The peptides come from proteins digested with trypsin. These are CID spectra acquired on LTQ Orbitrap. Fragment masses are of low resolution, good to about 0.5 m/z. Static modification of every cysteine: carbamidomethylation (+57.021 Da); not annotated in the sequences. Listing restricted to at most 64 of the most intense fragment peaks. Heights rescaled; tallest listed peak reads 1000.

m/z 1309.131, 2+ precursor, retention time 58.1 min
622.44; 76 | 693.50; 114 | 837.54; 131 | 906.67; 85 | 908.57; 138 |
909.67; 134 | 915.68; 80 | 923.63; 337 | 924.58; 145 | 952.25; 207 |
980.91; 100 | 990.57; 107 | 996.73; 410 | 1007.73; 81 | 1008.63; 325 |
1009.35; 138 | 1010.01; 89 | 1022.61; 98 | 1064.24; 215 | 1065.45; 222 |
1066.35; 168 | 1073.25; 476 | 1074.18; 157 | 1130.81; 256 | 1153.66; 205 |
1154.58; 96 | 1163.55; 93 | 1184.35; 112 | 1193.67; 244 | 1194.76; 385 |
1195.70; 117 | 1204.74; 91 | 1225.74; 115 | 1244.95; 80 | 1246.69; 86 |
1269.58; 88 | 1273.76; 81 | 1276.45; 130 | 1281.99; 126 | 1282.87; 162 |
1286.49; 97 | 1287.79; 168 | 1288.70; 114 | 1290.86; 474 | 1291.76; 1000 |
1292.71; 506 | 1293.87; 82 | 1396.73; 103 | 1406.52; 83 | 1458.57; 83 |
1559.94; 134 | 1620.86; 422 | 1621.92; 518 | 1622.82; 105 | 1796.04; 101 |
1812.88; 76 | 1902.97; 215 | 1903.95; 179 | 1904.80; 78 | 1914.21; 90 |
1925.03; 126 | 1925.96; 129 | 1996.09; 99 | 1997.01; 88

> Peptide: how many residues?
The peptide has 24 residues.

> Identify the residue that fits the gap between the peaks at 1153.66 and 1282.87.
The spacing comes out at 129.21. That corresponds to glutamate (E), residue mass 129.04.

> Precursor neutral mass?
Neutral mass = 2 × (m/z − 1.00728) = 2616.247 Da.

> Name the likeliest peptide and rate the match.
EVEDELGPKPQLEMVTEAATDTSK (confidence 0.99)

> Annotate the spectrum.
1621.92 y15 M+1, 1073.25 y20++, 1620.86 y15, 923.63 y9, 1008.63 y19++, 1130.81 y21++, 1902.97 y18, 952.25 y18++, 1153.66 y11, 1903.95 y18 M+1, 1282.87 y12, 924.58 y9 M+1, 1925.96 b17 M+1, 1925.03 b17, 693.50 y7, 1796.04 b16, 1996.09 b18, 1022.61 y10, 1154.58 y11 M+1, 1204.74 b11-H2O, 1997.01 b18 M+1, 1244.95 y23++, 622.44 y6

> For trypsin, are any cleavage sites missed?
Missed cleavages: none.